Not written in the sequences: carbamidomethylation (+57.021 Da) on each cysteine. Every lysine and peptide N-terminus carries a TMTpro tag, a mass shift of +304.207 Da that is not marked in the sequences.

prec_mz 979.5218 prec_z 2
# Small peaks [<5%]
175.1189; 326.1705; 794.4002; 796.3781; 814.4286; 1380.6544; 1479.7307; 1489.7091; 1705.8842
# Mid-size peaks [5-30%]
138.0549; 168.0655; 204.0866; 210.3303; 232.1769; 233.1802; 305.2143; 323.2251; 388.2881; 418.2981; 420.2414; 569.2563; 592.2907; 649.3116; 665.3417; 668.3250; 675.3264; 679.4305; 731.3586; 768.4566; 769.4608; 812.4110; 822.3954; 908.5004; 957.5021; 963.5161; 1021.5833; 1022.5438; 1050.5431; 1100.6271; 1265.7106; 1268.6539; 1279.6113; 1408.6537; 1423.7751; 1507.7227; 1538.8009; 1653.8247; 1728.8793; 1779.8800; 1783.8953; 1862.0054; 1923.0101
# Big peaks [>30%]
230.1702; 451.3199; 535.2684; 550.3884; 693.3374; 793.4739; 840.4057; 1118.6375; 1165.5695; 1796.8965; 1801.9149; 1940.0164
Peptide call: DDGTFPLDNEVK (99%)
Modified residues: only the fixed ones | Chemical formula: C74[13C]14H138N16[15N]4O29 | Calculated monoisotopic mass: 1957.0290 Da | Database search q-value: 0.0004 | Precursor neutral mass: 1957.029 Da
Assignments: intact tag (305.2143), int. PLD (326.1705), b1 (420.2414), y1 (451.3199), b2 (535.2684), y2 (550.3884), int. PLDNE (569.2563), b3 (592.2907), a4 (665.3417), int. PLDNEV (668.3250), b4-H2O (675.3264), y3 (679.4305), b4 (693.3374), y4 (793.4739), a5 (812.4110), b5-H2O (822.3954), b5 (840.4057), y5 (908.5004), y6 (1021.5833), a7 (1022.5438), b7 (1050.5431), y7-H2O (1100.6271), y7 (1118.6375), b8 (1165.5695), y8 (1265.7106), b9 (1279.6113), a10 (1380.6544), b10 (1408.6537), y10 (1423.7751), a11 (1479.7307), b11-H2O (1489.7091), b11 (1507.7227), y11 (1538.8009)

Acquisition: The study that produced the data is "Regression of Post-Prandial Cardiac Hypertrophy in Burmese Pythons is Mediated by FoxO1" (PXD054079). Species sampled: Python bivittatus. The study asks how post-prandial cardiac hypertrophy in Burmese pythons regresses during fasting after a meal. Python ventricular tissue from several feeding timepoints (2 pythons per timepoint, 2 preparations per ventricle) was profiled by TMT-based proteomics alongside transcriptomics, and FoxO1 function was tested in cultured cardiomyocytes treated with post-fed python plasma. Recorded for this sample: material: heart ventricle tissue; mixed: pooled feeding timepoints (TMT multiplex). The digesting enzyme was trypsin. The instrument was Q Exactive HF-X. The software merged each recognised isotope cluster into one peak at charge 1.